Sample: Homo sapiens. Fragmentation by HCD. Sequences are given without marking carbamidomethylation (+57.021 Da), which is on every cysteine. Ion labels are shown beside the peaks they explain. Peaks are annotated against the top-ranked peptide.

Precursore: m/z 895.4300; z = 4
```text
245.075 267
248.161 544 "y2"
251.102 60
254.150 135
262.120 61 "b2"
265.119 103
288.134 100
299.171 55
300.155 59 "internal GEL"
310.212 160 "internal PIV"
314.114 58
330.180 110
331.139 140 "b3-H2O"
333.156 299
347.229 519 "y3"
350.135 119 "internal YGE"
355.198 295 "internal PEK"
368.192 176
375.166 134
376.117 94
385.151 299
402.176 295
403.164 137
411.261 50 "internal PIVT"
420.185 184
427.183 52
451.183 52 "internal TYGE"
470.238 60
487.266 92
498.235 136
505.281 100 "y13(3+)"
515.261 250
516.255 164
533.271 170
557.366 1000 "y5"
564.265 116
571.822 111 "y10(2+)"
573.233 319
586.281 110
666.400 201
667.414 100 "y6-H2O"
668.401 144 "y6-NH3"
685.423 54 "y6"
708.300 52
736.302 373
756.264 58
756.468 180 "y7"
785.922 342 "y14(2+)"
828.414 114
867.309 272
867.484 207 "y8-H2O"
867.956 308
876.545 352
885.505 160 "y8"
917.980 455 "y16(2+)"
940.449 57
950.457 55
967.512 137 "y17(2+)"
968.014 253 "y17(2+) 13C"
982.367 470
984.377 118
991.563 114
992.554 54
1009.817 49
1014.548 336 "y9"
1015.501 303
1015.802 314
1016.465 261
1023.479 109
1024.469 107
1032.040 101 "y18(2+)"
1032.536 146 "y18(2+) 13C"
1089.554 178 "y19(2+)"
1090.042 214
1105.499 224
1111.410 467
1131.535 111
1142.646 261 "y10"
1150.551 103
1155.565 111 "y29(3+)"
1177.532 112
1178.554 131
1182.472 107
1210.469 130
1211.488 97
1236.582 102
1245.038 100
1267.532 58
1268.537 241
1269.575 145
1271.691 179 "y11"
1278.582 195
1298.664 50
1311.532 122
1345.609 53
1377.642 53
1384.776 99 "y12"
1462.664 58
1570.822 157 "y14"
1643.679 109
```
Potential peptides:
1. NFSLPEKCDYM(ox)DEVTYGELEKEEAQPIVTK: 0.90
Molecular formula: C156H240N36O56S2
Bonds covered: 18 of 29
Source protein: Heterogeneous nuclear ribonucleoprotein U-like protein 2 (HNRNPUL2, Q1KMD3)
Species: Homo sapiens
Measured neutral mass: 3577.691 Da